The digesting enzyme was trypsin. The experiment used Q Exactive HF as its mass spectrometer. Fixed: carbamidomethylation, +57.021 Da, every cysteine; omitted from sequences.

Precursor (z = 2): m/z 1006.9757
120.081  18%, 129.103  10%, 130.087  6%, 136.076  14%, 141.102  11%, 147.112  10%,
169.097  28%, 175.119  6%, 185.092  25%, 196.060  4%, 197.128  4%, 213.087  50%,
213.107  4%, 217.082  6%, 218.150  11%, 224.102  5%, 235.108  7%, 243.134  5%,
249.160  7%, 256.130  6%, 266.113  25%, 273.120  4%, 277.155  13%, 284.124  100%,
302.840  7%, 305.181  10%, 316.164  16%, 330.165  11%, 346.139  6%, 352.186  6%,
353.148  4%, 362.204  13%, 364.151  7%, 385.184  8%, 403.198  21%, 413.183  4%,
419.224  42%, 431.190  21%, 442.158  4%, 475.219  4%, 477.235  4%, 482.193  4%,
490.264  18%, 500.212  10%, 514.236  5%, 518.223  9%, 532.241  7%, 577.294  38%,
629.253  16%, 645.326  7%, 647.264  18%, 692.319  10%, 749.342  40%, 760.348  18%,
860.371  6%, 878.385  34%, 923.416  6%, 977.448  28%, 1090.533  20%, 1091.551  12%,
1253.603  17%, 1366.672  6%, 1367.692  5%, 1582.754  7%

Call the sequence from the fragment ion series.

Charge 2+ and m/z 1006.9757 put the neutral mass of the precursor at 2011.937 Da.

y fragments, read from the C-terminus, starting with one water and one proton (19.018):
y1 147.112: +128.094 = K
y2 218.150: +71.038 = A
y3 305.181: +87.031 = S
y4 362.204: +57.023 = G
y5 419.224: +57.020 = G
y6 490.264: +71.040 = A
y7 577.294: +87.030 = S
y8 692.319: +115.025 = D
y9 749.342: +57.023 = G
y10 878.385: +129.043 = E
y11 977.448: +99.063 = V
y12 1090.533: +113.085 = L/I
y13 1253.603: +163.070 = Y
y14 1366.672: +113.069 = L/I
y16 1582.754: +216.082 = a gap that fits D + T, or E + S (order open)
Step from the last y ion to MH+: 430.19 = an unassigned stretch

b series, read from the N-terminus, beginning at a proton (1.007):
b2 213.087: +212.080 = a gap that fits D + P (order open)
b3 284.124: +71.037 = A
b4 431.190: +147.066 = F
b5 518.223: +87.033 = S
b6 647.264: +129.041 = E
b7 760.348: +113.084 = L/I
b8 923.416: +163.068 = Y

These steps get as far as (212.080 Da)AFSELYLVEGDSAGGSAK, leaving the gaps open. Read L as L or I.

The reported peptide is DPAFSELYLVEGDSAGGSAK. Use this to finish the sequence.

Gap 212.080 -> DP (212.080)
The whole peptide comes to 2011.937 Da, against 2011.937 measured.

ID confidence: confident, 99%
Annotated peaks:
  120.081 immonium F
  129.103 y1-H2O
  130.087 y1-NH3
  136.076 immonium Y
  141.102 internal PA-CO
  147.112 y1
  169.097 internal PA
  185.092 a2
  213.087 b2
  217.082 internal SE
  218.150 y2
  235.108 internal FS
  243.134 internal EL
  249.160 internal LY-CO
  256.130 a3
  266.113 b3-H2O
  273.120 internal SAGG
  277.155 internal LY
  284.124 b3
  305.181 y3
  316.164 internal PAF
  330.165 internal SEL
  346.139 internal FSE-H2O
  362.204 y4
  364.151 internal FSE
  403.198 a4
  413.183 b4-H2O
  419.224 y5
  431.190 b4
  477.235 internal FSEL
  490.264 y6
  500.212 b5-H2O
  518.223 b5
  532.241 internal PAFSE
  577.294 y7
  629.253 b6-H2O
  645.326 internal PAFSEL
  647.264 b6
  692.319 y8
  749.342 y9
  760.348 b7
  860.371 y10-H2O
  878.385 y10
  923.416 b8
  977.448 y11
  1090.533 y12
  1253.603 y13
  1366.672 y14
  1582.754 y16